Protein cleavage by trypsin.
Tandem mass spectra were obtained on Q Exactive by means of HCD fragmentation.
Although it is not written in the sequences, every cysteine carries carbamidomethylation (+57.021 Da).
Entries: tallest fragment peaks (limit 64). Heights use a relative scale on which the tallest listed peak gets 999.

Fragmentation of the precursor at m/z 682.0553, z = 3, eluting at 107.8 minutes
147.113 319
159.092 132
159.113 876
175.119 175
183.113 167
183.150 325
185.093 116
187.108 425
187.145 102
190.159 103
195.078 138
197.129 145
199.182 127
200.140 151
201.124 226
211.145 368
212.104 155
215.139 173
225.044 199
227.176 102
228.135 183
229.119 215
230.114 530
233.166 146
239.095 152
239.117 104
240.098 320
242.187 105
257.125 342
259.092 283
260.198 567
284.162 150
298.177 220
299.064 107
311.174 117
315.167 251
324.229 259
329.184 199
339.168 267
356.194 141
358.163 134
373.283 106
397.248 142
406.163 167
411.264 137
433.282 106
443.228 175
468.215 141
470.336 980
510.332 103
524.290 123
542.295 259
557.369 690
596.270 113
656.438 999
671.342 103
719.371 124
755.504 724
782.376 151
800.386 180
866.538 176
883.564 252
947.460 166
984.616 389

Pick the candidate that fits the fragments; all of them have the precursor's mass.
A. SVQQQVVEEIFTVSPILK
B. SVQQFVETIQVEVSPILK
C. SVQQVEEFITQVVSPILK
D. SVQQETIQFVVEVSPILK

Option: C; peptide: SVQQVEEFITQVVSPILK. A count of matched b and y ions gives 10 for A, 10 for B, 17 for C and 10 for D.

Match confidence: firm
Peak labels:
- 147.113: y1
- 260.198: y2
- 373.283: y3
- 187.145: y3++
- 470.336: y4
- 557.369: y5
- 656.438: y6
- 755.504: y7
- 883.564: y8
- 984.616: y9
- 187.108: b2
- 315.167: b3
- 443.228: b4
- 542.295: b5
- 671.342: b6
- 800.386: b7
- 947.460: b8
- 242.187: y2-H2O
- 866.538: y8-NH3
- 433.282: y8-H2O++
- 524.290: b5-H2O
- 782.376: b7-H2O
- 159.113: a2
- 183.150: int(PI-CO)
- 185.093: int(SP)
- 197.129: int(IT-H2O)
- 199.182: int(IL-CO)
- 200.140: int(VQ-CO)
- 201.124: int(VE-CO)
- 211.145: int(PI)
- 212.104: int(TQ-H2O)
- 215.139: int(IT)
- 227.176: int(IL)
- 228.135: int(VQ)
- 229.119: int(VE)
- 230.114: int(TQ)
- 257.125: int(QQ)
- 259.092: int(EE)
- 284.162: int(VSP)
- 298.177: int(SPI)
- 311.174: int(TQV-H2O)
- 324.229: int(PIL)
- 329.184: int(TQV)
- 356.194: int(VQQ)
- 358.163: int(VEE)
- 397.248: int(VSPI)
- 406.163: int(EEF)
- 411.264: int(SPIL)